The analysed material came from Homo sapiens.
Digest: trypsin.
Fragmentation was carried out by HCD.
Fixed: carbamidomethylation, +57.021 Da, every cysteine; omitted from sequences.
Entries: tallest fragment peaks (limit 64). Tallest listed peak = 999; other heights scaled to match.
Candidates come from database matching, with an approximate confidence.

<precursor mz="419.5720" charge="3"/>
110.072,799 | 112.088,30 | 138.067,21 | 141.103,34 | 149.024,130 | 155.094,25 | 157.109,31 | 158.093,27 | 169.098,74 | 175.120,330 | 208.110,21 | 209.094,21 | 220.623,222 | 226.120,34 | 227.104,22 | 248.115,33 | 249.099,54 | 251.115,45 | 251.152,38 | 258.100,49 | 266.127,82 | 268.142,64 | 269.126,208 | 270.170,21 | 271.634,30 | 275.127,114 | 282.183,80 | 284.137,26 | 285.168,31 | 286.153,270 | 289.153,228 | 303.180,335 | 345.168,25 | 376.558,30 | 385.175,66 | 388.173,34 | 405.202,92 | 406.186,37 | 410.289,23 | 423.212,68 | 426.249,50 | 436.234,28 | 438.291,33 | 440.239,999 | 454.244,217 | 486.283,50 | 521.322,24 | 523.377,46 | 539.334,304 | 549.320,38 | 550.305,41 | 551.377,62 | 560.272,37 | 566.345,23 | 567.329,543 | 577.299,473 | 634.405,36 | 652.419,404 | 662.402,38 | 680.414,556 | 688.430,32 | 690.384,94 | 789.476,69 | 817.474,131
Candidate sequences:
1) ERPALLHHQR (secure, 99%)
Molecular formula: C54H89N21O14
Calculated mass: 1255.6898 Da
Precursor mass error: +3.5 ppm
Backbone bonds with an ion: 8 of 9
Protein's organism: Homo sapiens
Stretches of unproven order: P3-A4
Matched peaks:
110.072,799 = imm. H | 112.088,30 = imm. R-NH3 | 138.067,21 = unassigned | 141.103,34 = int PA-CO | 149.024,130 = unassigned | 155.094,25 = unassigned | 157.109,31 = y1-H2O | 158.093,27 = y1-NH3 | 169.098,74 = int PA | 175.120,330 = y1 | 208.110,21 = unassigned | 209.094,21 = unassigned | 220.623,222 = y3 2+ | 226.120,34 = unassigned | 227.104,22 = unassigned | 248.115,33 = unassigned | 249.099,54 = unassigned | 251.115,45 = unassigned | 251.152,38 = int LH | 258.100,49 = unassigned | 266.127,82 = int HQ | 268.142,64 = b2-H2O | 269.126,208 = b2-NH3 | 270.170,21 = unassigned | 271.634,30 = unassigned | 275.127,114 = int HH | 282.183,80 = int PAL | 284.137,26 = unassigned | 285.168,31 = y2-H2O | 286.153,270 = b2 | 289.153,228 = y4 2+ | 303.180,335 = y2 | 345.168,25 = unassigned | 376.558,30 = y9 3+ | 385.175,66 = unassigned | 388.173,34 = unassigned | 405.202,92 = unassigned | 406.186,37 = unassigned | 410.289,23 = unassigned | 423.212,68 = y3-NH3 | 426.249,50 = a4 | 436.234,28 = b4-H2O | 438.291,33 = unassigned | 440.239,999 = y3 | 454.244,217 = b4 | 486.283,50 = y8 2+ | 521.322,24 = unassigned | 523.377,46 = unassigned | 539.334,304 = a5 | 549.320,38 = b5-H2O | 550.305,41 = b5-NH3 | 551.377,62 = unassigned | 560.272,37 = y4-NH3 | 566.345,23 = unassigned | 567.329,543 = b5 | 577.299,473 = y4 | 634.405,36 = unassigned | 652.419,404 = a6 | 662.402,38 = b6-H2O | 680.414,556 = b6 | 688.430,32 = unassigned | 690.384,94 = y5 | 789.476,69 = a7 | 817.474,131 = b7